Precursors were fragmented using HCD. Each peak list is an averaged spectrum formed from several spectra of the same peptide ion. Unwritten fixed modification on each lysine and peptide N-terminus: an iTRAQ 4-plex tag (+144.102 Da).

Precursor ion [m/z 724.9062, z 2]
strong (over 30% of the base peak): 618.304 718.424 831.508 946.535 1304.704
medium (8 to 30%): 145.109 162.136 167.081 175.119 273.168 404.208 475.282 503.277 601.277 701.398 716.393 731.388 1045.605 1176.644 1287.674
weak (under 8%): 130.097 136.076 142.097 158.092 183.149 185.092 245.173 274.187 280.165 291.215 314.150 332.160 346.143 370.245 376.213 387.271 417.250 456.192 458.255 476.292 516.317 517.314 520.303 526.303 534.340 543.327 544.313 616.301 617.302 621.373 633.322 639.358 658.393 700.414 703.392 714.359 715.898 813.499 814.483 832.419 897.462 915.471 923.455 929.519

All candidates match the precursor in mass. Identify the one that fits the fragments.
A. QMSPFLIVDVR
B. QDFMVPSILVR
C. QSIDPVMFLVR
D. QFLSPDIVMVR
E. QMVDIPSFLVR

Best fit: E
How many b and y ions does each candidate match? 6 for A, 5 for B, 7 for C, 5 for D and 16 for E.

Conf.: secure, 99%
Peaks accounted for: intact tag (145.109), y1-NH3 (158.092), internal PS-H2O (167.081), y1 (175.119), internal PS (185.092), a1 (245.173), b1 (273.168), y2 (274.187), internal PSF-H2O (314.150), internal PSF (332.160), internal MVD (346.143), y3-NH3 (370.245), a2 (376.213), y3 (387.271), b2 (404.208), a3 (475.282), a3+i (476.292), b3 (503.277), y4-NH3 (517.314), y4 (534.340), internal PSFLV (544.313), b4-NH3 (601.277), b4 (618.304), y5 (621.373), y6-H2O (700.414), y6-NH3 (701.398), a5 (703.392), b5-NH3 (714.359), precursor-H2O²⁺ (715.898), precursor-NH3²⁺ (716.393), y6 (718.424), b5 (731.388), y7-H2O (813.499), y7-NH3 (814.483), y7 (831.508), b7-H2O (897.462), b7 (915.471), y8 (946.535), y9 (1045.605), y10 (1176.644)